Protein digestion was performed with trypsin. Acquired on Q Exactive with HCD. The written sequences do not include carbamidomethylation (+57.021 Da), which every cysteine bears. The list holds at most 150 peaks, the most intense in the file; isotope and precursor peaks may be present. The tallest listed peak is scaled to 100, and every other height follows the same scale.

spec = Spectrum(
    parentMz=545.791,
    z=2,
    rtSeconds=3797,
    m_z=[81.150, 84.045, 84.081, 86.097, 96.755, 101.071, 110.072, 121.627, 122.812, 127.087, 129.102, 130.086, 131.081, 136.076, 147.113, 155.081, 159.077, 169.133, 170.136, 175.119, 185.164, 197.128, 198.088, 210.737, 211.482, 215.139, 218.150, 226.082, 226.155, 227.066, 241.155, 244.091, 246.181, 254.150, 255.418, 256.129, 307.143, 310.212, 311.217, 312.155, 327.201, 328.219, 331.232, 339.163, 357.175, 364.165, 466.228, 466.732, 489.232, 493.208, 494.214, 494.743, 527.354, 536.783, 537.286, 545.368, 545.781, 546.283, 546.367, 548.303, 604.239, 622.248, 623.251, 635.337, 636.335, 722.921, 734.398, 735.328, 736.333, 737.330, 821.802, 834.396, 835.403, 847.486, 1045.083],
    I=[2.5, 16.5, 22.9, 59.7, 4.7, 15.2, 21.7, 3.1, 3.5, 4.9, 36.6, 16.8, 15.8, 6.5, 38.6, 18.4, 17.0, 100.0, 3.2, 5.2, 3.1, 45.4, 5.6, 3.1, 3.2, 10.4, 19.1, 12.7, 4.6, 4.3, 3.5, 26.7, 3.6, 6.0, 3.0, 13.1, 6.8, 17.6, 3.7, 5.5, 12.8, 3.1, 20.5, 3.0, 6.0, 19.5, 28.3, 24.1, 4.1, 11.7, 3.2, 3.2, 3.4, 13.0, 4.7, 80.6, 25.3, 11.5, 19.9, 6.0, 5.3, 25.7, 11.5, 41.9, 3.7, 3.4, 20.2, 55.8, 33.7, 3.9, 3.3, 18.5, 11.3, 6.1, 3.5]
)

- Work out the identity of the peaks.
  147.11 y1, 246.18 y2, 548.30 y5, 635.34 y6, 734.40 y7, 847.49 y8, 244.09 b2, 357.18 b3, 129.10 y1-H2O, 130.09 y1-NH3, 226.08 b2-H2O, 227.07 b2-NH3, 339.16 b3-H2O, 101.07 a1, 536.78 p-H2O^2, 84.05 imm(Q-NH3), 84.08 imm(K-NH3), 86.10 imm(L/I), 537.29 p-H2O^2 13C, 636.34 y6 13C

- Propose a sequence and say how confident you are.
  {"QDIVSSSQVK": "99%"}
Looks chimeric with: TGPVLEEGCK (2+, m/z 545.27): 159.08 b2, 256.13 b3, 307.14 y2, 364.17 y3, 493.21 y4, 622.25 y5, 735.33 y6, 834.40 y7